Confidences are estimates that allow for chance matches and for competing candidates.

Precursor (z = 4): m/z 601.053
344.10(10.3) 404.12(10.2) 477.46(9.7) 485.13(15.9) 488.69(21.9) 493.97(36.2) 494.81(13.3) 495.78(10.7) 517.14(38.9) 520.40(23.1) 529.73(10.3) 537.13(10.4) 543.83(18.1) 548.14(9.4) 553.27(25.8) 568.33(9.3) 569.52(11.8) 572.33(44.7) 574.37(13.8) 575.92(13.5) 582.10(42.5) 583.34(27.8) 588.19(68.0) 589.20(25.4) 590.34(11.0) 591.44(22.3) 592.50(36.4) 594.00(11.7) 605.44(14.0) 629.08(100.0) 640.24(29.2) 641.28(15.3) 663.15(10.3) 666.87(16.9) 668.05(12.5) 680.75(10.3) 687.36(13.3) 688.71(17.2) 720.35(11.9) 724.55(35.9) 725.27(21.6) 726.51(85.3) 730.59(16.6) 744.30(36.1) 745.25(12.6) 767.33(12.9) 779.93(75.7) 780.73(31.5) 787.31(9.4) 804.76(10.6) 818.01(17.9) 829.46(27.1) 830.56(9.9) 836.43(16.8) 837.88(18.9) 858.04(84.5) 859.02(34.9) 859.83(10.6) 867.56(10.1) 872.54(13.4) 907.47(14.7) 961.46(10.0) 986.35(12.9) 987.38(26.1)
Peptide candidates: {"HIDCAQVYQNEKEVGVALQEK": "very strong, 99%"}
Molecular formula: C103H165N29O35S | Cleavages seen: 9 of 20 | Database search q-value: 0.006 | Precursor neutral mass: 2400.183 Da | Residues the ladder does not order: H1-Q6, Y8-Q9, N10-E13, Q19-K21
Peak identities: 629.08 [b17+++], 858.04 [b15++], 779.93 [b13++], 588.19 [y5], 572.33 [b15+++], 517.14 [y4], 744.30 [y7], 829.46 [b14++], 589.20 [y5 isotope], 818.01 [y14++], 907.47 [b16++], 687.36 [y6], 767.33 [b7], 745.25 [y7 isotope], 529.73 [b9++], 404.12 [y3], 867.56 [y15++]

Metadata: Protease for the digest: trypsin. Peptide fragmentation: CID. Low-resolution MS/MS; allow 0.5 m/z on fragment masses.